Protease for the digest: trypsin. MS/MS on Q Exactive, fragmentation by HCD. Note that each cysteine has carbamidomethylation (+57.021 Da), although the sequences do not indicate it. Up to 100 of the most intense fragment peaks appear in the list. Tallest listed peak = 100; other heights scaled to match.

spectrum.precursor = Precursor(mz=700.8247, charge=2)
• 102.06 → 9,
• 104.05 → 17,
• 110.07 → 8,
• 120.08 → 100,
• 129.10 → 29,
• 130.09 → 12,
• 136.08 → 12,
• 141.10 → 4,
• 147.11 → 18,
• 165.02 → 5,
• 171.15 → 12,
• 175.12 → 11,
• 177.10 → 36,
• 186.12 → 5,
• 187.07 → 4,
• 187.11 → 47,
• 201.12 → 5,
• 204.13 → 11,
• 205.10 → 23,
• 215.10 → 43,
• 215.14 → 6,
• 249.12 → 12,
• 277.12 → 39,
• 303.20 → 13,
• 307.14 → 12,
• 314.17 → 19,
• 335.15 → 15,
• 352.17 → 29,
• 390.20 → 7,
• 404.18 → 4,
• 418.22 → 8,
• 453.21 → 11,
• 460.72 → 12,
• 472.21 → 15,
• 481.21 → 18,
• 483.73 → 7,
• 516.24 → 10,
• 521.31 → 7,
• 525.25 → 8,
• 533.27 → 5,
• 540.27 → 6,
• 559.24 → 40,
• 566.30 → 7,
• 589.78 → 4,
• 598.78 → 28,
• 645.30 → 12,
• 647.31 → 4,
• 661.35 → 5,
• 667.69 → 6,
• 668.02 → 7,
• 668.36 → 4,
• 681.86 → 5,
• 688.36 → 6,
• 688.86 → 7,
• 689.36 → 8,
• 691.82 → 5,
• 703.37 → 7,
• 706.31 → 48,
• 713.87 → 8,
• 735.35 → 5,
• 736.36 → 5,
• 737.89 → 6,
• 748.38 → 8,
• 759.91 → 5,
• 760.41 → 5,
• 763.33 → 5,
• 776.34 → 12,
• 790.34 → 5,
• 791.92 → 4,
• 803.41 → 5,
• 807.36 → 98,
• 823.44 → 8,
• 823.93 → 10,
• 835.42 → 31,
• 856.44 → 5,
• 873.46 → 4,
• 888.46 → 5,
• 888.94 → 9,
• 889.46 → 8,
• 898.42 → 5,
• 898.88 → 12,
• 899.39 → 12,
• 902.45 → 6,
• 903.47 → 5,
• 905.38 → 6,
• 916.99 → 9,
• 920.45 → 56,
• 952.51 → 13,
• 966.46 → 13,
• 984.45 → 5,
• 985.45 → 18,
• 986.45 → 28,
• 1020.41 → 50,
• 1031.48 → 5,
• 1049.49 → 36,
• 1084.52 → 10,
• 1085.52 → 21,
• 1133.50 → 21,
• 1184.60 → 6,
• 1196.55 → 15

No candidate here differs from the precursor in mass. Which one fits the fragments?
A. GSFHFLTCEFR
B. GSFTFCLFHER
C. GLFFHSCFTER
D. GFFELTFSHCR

Answer: D
b and y ions matched: 1 for A, 1 for B, 1 for C and 16 for D.

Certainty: 0.99
Peak annotations:
* 102.06 = E immonium
* 110.07 = H immonium
* 120.08 = F immonium
* 175.12 = y1
* 177.10 = a2
* 205.10 = b2
* 249.12 = int TF
* 277.12 = int FE
* 335.15 = y2
* 352.17 = b3
* 390.20 = int FEL
* 404.18 = y6 2+
* 453.21 = a4
* 460.72 = y7 2+
* 472.21 = y3
* 481.21 = b4
* 516.24 = y8-H2O 2+
* 525.25 = y8 2+
* 559.24 = y4
* 589.78 = y9-H2O 2+
* 598.78 = y9 2+
* 691.82 = precursor-H2O 2+
* 706.31 = y5
* 807.36 = y6
* 920.45 = y7
* 1031.48 = y8-H2O
* 1049.49 = y8
* 1196.55 = y9